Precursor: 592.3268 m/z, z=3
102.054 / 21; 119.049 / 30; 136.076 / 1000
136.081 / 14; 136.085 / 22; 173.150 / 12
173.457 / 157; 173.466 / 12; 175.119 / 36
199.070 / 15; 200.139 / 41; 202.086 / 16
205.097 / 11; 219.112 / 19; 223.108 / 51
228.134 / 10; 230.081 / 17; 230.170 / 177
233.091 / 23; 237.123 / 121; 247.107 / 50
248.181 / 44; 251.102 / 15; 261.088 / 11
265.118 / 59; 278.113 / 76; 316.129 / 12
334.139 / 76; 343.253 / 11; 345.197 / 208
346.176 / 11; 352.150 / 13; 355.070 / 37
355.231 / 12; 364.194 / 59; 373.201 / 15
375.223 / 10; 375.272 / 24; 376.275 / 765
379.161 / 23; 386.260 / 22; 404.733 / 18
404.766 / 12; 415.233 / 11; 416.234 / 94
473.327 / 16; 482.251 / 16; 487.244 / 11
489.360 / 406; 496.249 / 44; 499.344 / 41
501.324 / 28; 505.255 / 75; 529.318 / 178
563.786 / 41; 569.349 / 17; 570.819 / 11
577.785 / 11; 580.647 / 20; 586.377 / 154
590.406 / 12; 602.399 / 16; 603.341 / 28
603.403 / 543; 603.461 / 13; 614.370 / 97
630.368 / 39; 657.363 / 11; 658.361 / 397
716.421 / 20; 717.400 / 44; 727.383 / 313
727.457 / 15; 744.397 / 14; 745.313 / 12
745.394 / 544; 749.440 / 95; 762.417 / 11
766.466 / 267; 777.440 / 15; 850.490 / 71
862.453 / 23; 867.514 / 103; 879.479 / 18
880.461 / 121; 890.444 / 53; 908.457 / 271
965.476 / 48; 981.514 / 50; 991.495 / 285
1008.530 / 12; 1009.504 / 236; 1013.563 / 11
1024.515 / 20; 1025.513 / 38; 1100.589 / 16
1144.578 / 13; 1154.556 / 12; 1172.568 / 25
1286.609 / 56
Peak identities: 376.275 y1 +K[TMT6plex], 489.360 y2 +I, 603.403 y3 +N, 766.466 y4 +Y, 867.514 y5 +T, 345.197 b1 +[TMT6plex]-N[Deamidated], 416.234 b2 +A, 529.318 b3 +L, 658.361 b4 +E, 745.394 b5 +S, 908.457 b6 +Y, 1009.504 b7 +T, 1172.568 b8 +Y, 1286.609 b9 +N, 586.377 y3-NH3, 749.440 y4-NH3, 375.223 y4-NH3++, 850.490 y5-NH3, 1100.589 y7-NH3, 727.383 b5-H2O, 890.444 b6-H2O, 991.495 b7-H2O, 1154.556 b8-H2O, 501.324 a3, 630.368 a4, 717.400 a5, 880.461 a6, 981.514 a7, 1144.578 a8, 200.139 internal NI-CO, 223.108 internal SY-CO, 228.134 internal NI, 233.091 internal SY-H2O, 237.123 internal YT-CO, 247.107 internal YT-H2O, 251.102 internal SY, 265.118 internal YT, 278.113 internal YN, 334.139 internal SYT-H2O, 352.150 internal SYT, 379.161 internal TYN, 102.054 immonium E, 136.076 immonium Y, 230.170 cleaved tag
Possible sequences:
1. [TMT6plex]-N[Deamidated]ALESYTYNIK[TMT6plex] - 99%
Modified residues: a TMT 6/10/11-plex tag on the N-terminus, deamidation on N1 and a TMT 6/10/11-plex tag on K11; Monoisotopic mass: 1773.9555 Da; Error: +1.7 ppm; Cleavages seen: 10 of 10; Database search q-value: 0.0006; Precursor neutral mass: 1773.959 Da

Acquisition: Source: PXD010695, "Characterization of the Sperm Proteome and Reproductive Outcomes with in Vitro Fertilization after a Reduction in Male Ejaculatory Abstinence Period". Material from Homo sapiens was analysed. Experimental condition: material: sperm from semen; clinical group: normal. Proteolysis: trypsin. Instrument: Orbitrap Fusion (fragmentation by HCD).